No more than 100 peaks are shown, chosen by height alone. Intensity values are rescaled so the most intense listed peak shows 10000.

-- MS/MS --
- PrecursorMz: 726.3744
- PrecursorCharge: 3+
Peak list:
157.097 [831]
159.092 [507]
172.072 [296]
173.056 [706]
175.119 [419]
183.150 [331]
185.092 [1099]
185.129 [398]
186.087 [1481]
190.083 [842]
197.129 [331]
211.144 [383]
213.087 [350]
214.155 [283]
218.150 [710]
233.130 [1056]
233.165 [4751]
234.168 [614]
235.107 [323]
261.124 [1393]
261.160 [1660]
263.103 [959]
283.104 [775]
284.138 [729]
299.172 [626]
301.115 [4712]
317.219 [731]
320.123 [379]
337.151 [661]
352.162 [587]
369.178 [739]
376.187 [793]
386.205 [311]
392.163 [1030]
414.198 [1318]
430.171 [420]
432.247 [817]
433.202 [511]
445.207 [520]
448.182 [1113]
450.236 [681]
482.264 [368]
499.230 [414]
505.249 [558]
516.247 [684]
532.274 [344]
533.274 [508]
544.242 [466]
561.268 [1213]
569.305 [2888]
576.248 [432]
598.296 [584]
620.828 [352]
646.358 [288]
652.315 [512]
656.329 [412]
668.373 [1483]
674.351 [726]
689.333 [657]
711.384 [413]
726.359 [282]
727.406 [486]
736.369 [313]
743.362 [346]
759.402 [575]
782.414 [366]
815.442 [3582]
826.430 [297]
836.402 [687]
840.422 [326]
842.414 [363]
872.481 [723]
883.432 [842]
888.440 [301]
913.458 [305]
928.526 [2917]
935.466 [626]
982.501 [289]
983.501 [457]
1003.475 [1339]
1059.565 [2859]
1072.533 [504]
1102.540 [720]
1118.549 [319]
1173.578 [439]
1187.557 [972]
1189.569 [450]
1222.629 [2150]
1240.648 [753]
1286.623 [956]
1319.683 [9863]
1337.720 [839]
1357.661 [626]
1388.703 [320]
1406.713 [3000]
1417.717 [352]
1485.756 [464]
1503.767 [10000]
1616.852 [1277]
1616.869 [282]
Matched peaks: 157.10 int PS-CO, 173.06 int DG, 183.15 int LP-CO, 185.09 int PS, 186.09 int GQ, 211.14 int LP, 218.15 y2, 233.13 int PY-CO, 233.17 a2, 234.17 a2 isotope, 235.11 int FD-CO, 261.12 int PY, 261.16 b2, 263.10 int FD, 299.17 int GQL, 301.12 int DGQ, 317.22 y3, 320.12 int FDG, 352.16 int VHD, 376.19 b3, 392.16 int PYM, 414.20 int DGQL, 432.25 y4, 445.21 int PSPY, 448.18 int FDGQ, 499.23 int FVHD, 505.25 int PYML, 533.27 a5, 544.24 b5-NH3, 561.27 b5, 569.31 y5, 576.25 int PSPYM, 646.36 a6, 652.32 int PYMLF, 668.37 y6, 674.35 b6, 689.33 int PSPYML, 815.44 y7, 840.42 b8-H2O, 928.53 y8, 1059.57 y9, 1118.55 b10, 1222.63 y10, 1319.68 y11, 1388.70 y12-H2O, 1406.71 y12, 1485.76 y13-H2O, 1503.77 y13, 1616.85 y14
Peptide: IFDGQLPSPYMLFVHDVAK
Confidence in the match: very strong, 99%
Modifications: none
Molecular formula: C103H153N23O27S
Theoretical neutral mass: 2176.1027 Da
Error: -0.6 ppm
From protein: Decarbamoylnovobiocin carbamoyltransferase (novN, A0ABY3YVV6)
Protein positions: 438-456
Residues whose order the peaks leave open: I1-F2, G4-Q5, A18-K19

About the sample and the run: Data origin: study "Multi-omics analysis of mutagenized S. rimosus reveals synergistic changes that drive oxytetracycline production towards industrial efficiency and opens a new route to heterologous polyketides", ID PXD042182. The sample is from Streptomyces rimosus subsp. rimosus. The sample: material: cells. The enzyme used for digestion was trypsin. Instrument = Q Exactive HF. Fragment m/z values are singly charged equivalents where a charge could be assigned, and as recorded otherwise.